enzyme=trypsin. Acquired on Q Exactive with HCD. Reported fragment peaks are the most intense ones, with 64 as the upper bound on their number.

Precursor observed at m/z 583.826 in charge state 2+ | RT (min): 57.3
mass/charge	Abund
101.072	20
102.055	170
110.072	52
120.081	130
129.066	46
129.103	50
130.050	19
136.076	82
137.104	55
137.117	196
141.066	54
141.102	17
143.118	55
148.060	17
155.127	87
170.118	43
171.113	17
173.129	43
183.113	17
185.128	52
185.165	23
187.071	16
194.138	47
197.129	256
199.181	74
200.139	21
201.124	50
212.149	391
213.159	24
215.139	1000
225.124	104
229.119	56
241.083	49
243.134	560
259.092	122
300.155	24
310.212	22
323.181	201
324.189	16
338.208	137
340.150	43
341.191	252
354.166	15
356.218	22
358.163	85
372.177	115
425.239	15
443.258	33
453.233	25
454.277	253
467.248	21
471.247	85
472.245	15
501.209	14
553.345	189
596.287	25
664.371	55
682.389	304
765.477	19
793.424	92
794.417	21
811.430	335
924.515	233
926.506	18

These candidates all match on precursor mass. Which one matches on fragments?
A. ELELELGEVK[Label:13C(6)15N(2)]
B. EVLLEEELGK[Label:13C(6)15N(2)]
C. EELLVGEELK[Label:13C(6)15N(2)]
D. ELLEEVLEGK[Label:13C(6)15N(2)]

Answer: D
Counting the matched b and y ions gives 6 for A, 4 for B, 4 for C and 10 for D.

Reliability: 99%
Peak annotations:
* 102.06 = a1
* 137.12 = y1-H2O
* 155.13 = y1
* 185.17 = internal-VL-CO
* 187.07 = internal-EG
* 194.14 = y2-H2O
* 201.12 = internal-EV-CO
* 212.15 = y2
* 213.16 = internal-VL
* 215.14 = a2
* 225.12 = b2-H2O
* 229.12 = internal-EV
* 241.08 = internal-EE-H2O
* 243.13 = b2
* 259.09 = internal-EE
* 300.16 = internal-LEG
* 323.18 = y3-H2O
* 338.21 = b3-H2O
* 340.15 = internal-EEV-H2O
* 341.19 = y3
* 354.17 = internal-LEE-H2O
* 356.22 = b3
* 358.16 = internal-EEV
* 372.18 = internal-LEE
* 454.28 = y4
* 467.25 = b4-H2O
* 471.25 = internal-LEEV
* 553.35 = y5
* 664.37 = y6-H2O
* 682.39 = y6
* 793.42 = y7-H2O
* 811.43 = y7
* 924.52 = y8